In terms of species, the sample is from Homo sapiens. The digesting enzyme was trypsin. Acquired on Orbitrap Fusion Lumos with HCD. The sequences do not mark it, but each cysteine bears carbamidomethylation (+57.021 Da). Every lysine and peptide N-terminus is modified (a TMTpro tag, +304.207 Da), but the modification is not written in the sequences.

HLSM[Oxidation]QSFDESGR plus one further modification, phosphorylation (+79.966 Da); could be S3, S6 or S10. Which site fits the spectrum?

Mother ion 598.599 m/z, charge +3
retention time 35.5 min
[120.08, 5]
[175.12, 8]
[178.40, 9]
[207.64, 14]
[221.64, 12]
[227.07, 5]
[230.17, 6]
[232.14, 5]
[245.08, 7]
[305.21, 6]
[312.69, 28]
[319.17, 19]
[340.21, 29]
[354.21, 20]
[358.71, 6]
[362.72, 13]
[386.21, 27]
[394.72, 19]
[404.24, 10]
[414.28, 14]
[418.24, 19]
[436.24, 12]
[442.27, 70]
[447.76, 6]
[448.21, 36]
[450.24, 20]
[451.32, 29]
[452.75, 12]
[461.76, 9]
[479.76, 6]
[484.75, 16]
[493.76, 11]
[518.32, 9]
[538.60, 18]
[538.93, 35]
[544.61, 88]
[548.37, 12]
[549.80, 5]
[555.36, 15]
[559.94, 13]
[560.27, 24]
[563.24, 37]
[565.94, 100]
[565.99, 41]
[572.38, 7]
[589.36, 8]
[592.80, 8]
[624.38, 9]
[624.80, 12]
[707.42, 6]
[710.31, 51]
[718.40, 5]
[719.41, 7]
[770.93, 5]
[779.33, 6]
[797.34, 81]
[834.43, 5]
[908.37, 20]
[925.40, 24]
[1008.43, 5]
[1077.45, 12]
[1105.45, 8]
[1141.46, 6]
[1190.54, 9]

The site is S3, that is, HLS[Phospho]M[Oxidation]QSFDESGR. S3 fits y7 at 797.34 and y8 at 925.40; the alternative, S6, fails to. Looking at y5 at 563.24, y6 at 710.31 and y7 at 797.34, the match is with S3, not with S10.

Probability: 99%
Ion assignments: y1 (175.12); y2 (232.14); y3 (319.17); y4 (448.21); y5 (563.24); y6 (710.31); y7 (797.34); y8 (925.40); b1 (442.27); b1²⁺ (221.64); b2 (555.36); y7-H2O (779.33); y8-NH3 (908.37); y9-CH4SO (1008.43); y10-H3PO4 (1141.46); b3-H3PO4 (624.38); b3-H3PO4²⁺ (312.69); b4-H3PO4²⁺ (386.21); b5-H3PO4²⁺ (450.24); b6-H3PO4²⁺ (493.76); b8-H3PO4²⁺ (624.80); a1 (414.28); prec-H3PO4³⁺ (565.94); internal DE-H2O (227.07); internal DE (245.08); imm(F) (120.08); whole tag (305.21)